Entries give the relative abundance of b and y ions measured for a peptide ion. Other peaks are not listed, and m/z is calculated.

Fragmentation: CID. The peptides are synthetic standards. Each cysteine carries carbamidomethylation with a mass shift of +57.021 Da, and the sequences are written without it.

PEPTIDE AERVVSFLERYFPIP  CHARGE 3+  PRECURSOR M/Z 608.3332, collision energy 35
179.098 <1> <b3^2+>
201.087 <1> <b2>
228.632 <1> <b4^2+>
229.155 <2> <y2>
321.682 <1> <b6^2+>
326.207 <6> <y3>
357.188 <1> <b3>
395.216 <1> <b7^2+>
451.758 <1> <b8^2+>
456.257 <1> <b4>
461.245 <1> <y7^2+>
473.276 <4> <y4>
516.280 <1> <b9^2+>
517.787 <1> <y8^2+>
555.325 <1> <b5>
591.321 <12> <y9^2+>
594.330 <2> <b10^2+>
634.837 <1> <y10^2+>
636.339 <1> <y5>
642.357 <1> <b6>
675.862 <11> <b11^2+>
684.372 <1> <y11^2+>
749.396 <100> <b12^2+>
789.425 <1> <b7>
792.440 <1> <y6>
797.922 <6> <b13^2+>
811.956 <1> <y13^2+>
902.509 <1> <b8>
921.483 <1> <y7>
1031.552 <1> <b9>
1034.567 <1> <y8>

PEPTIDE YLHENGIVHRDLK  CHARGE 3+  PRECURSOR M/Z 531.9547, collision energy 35
188.116 <1> <y3^2+>
207.610 <1> <b3^2+>
260.197 <26> <y2>
266.166 <1> <y4^2+>
272.132 <1> <b4^2+>
277.155 <4> <b2>
334.696 <1> <y5^2+>
357.664 <1> <b6^2+>
375.224 <1> <y3>
384.230 <2> <y6^2+>
414.206 <6> <b7^2+>
414.214 <6> <b3>
463.740 <1> <b8^2+>
469.283 <1> <y8^2+>
526.304 <9> <y9^2+>
543.256 <1> <b4>
590.825 <14> <y10^2+>
610.320 <1> <b10^2+>
657.299 <1> <b5>
659.355 <59> <y11^2+>
667.834 <100> <b11^2+>
668.384 <100> <y5>
714.321 <1> <b6>
715.897 <3> <y12^2+>
724.376 <6> <b12^2+>
767.452 <2> <y6>
827.405 <2> <b7>
880.536 <1> <y7>
926.473 <2> <b8>
937.558 <1> <y8>
1051.601 <1> <y9>
1063.532 <1> <b9>

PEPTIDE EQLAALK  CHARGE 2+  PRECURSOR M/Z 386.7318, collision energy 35
147.113 <10> <y1>
258.108 <2> <b2>
258.181 <2> <y5^2+>
260.197 <62> <y2>
322.211 <1> <y6^2+>
331.234 <100> <y3>
371.193 <1> <b3>
402.271 <64> <y4>
442.230 <1> <b4>
513.267 <1> <b5>
515.355 <29> <y5>
626.351 <1> <b6>
643.414 <1> <y6>

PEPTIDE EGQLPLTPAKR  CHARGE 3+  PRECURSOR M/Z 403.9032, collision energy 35
152.111 <1> <y2^2+>
175.119 <1> <y1>
187.071 <1> <b2>
187.629 <1> <y3^2+>
236.156 <1> <y4^2+>
286.679 <2> <y5^2+>
303.214 <1> <y2>
315.130 <1> <b3>
343.221 <2> <y6^2+>
374.251 <1> <y3>
391.748 <100> <y7^2+>
428.214 <1> <b4>
448.290 <7> <y8^2+>
471.304 <1> <y4>
512.319 <1> <y9^2+>
518.295 <1> <b10^2+>
525.267 <1> <b5>
540.830 <1> <y10^2+>
572.352 <1> <y5>
638.351 <1> <b6>
685.436 <1> <y6>
782.488 <1> <y7>

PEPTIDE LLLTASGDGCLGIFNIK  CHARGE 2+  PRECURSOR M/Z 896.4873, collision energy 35
260.197 <4> <y2>
340.259 <3> <b3>
374.240 <22> <y3>
441.307 <8> <b4>
511.279 <1> <y9^2+>
512.344 <13> <b5>
521.308 <88> <y4>
599.376 <10> <b6>
634.392 <13> <y5>
640.819 <8> <y12^2+>
656.398 <8> <b7>
676.337 <5> <y13^2+>
691.414 <64> <y6>
726.861 <32> <y14^2+>
771.425 <18> <b8>
783.403 <62> <y15^2+>
804.498 <34> <y7>
828.446 <11> <b9>
839.945 <5> <y16^2+>
964.528 <30> <y8>
988.477 <13> <b10>
1021.550 <44> <y9>
1101.561 <23> <b11>
1136.577 <59> <y10>
1158.582 <9> <b12>
1193.598 <99> <y11>
1271.666 <37> <b13>
1280.630 <100> <y12>
1351.667 <34> <y13>
1418.735 <18> <b14>
1452.715 <26> <y14>
1532.778 <12> <b15>
1565.799 <3> <y15>
1645.862 <16> <b16>

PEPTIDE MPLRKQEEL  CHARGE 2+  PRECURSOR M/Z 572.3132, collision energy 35
229.101 <1> <b2>
261.145 <1> <y2>
342.185 <4> <b3>
377.723 <3> <b6^2+>
390.187 <1> <y3>
401.725 <2> <y6^2+>
442.245 <15> <b7^2+>
458.267 <4> <y7^2+>
498.286 <35> <b4>
506.766 <100> <b8^2+>
506.793 <100> <y8^2+>
518.246 <3> <y4>
626.381 <12> <b5>
646.341 <4> <y5>
754.439 <13> <b6>
802.442 <4> <y6>
883.482 <13> <b7>
915.526 <6> <y7>
1012.524 <11> <b8>
1012.579 <11> <y8>

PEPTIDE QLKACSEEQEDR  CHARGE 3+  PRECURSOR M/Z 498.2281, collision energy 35
175.119 <20> <y1>
210.098 <1> <y3^2+>
221.145 <1> <b4^2+>
242.150 <3> <b2>
274.127 <19> <y4^2+>
290.146 <55> <y2>
301.160 <1> <b5^2+>
338.648 <16> <y5^2+>
344.676 <3> <b6^2+>
370.245 <1> <b3>
403.170 <5> <y6^2+>
409.197 <17> <b7^2+>
419.188 <75> <y3>
441.282 <3> <b4>
446.686 <14> <y7^2+>
473.719 <28> <b8^2+>
526.701 <5> <y8^2+>
537.748 <12> <b9^2+>
547.247 <100> <y4>
562.220 <8> <y9^2+>
601.313 <2> <b5>
602.269 <11> <b10^2+>
626.267 <40> <y10^2+>
659.783 <14> <b11^2+>
676.290 <77> <y5>
682.809 <8> <y11^2+>
688.345 <3> <b6>
805.332 <9> <y6>
817.387 <6> <b7>
892.364 <5> <y7>
946.430 <3> <b8>
1052.395 <1> <y8>
1074.488 <1> <b9>
1123.432 <1> <y9>

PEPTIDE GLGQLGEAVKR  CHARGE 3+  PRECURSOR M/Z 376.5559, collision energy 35
152.111 <1> <y2^2+>
171.113 <8> <b2>
175.119 <1> <y1>
228.134 <1> <b3>
237.163 <1> <y4^2+>
301.685 <1> <y5^2+>
303.214 <1> <y2>
330.195 <4> <y6^2+>
356.193 <1> <b4>
386.737 <5> <y7^2+>
402.282 <1> <y3>
450.767 <3> <y8^2+>
469.277 <1> <b5>
473.319 <1> <y4>
479.277 <100> <y9^2+>
526.298 <1> <b6>
535.819 <1> <y10^2+>
655.341 <1> <b7>
659.383 <1> <y6>
726.378 <1> <b8>
772.468 <1> <y7>